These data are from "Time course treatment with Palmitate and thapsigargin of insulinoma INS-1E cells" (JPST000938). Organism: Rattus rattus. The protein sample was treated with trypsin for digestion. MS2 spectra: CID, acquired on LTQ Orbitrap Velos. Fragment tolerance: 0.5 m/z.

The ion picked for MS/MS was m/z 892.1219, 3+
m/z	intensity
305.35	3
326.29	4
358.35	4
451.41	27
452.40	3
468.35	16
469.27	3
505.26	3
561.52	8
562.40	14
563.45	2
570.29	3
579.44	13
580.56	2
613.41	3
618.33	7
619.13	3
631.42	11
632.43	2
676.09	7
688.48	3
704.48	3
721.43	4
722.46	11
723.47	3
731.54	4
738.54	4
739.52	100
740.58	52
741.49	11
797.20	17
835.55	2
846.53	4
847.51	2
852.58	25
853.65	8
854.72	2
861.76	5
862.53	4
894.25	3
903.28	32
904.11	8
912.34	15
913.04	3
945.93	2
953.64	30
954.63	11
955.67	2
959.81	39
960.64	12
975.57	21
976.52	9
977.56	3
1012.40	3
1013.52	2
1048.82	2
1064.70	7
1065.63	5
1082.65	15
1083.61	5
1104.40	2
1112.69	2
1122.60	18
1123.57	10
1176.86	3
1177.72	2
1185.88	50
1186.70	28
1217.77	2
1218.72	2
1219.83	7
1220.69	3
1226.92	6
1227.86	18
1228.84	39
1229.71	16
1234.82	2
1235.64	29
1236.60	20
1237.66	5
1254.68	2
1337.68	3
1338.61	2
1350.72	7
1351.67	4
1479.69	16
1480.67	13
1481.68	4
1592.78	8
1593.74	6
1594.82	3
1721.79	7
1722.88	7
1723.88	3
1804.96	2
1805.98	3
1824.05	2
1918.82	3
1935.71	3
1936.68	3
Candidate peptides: {"[iTRAQ8plex]-YYGGTEFIDELETLC[Carbamidomethyl]QK[iTRAQ8plex]": "confident, 99%"}
PTMs: an iTRAQ 8-plex tag on the N-terminus, carbamidomethylation on C15 and an iTRAQ 8-plex tag on K17; Molecular formula: C106[13C]14H184N26[15N]2O38S; Theoretical neutral mass: 2673.3457 Da; Matched intensity: 64%; Bonds covered: 15 of 16; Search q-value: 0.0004; Measured neutral mass: 2673.344 Da; Order taken from the database: G4-T5
Fragment annotation:
451.41 → y1
452.40 → y1 isotope
468.35 → b1
469.27 → b1 isotope
561.52 → y2-H2O
562.40 → y2-NH3
563.45 → y2-NH3 isotope
579.44 → y2
580.56 → y2 isotope
613.41 → b2-H2O
631.42 → b2
632.43 → b2 isotope
676.09 → b9²⁺
688.48 → b3
721.43 → y3-H2O
722.46 → y3-NH3
723.47 → y3-NH3 isotope
731.54 → b10-H2O²⁺
739.52 → y3
797.20 → b11²⁺
835.55 → y4-NH3
846.53 → b5
847.51 → b5 isotope
852.58 → y4
853.65 → y4 isotope
903.28 → b13-H2O²⁺
912.34 → b13²⁺
953.64 → y5
954.63 → y5 isotope
959.81 → b14-H2O²⁺
975.57 → b6
976.52 → b6 isotope
1064.70 → y6-H2O
1082.65 → y6
1083.61 → y6 isotope
1112.69 → b16²⁺
1122.60 → b7
1123.57 → b7 isotope
1217.77 → b8-H2O
1235.64 → b8
1236.60 → b8 isotope
1350.72 → b9
1351.67 → b9 isotope
1479.69 → b10
1480.67 → b10 isotope
1592.78 → b11
1593.74 → b11 isotope
1721.79 → b12
1722.88 → b12 isotope
1804.96 → b13-H2O
1805.98 → b13-H2O isotope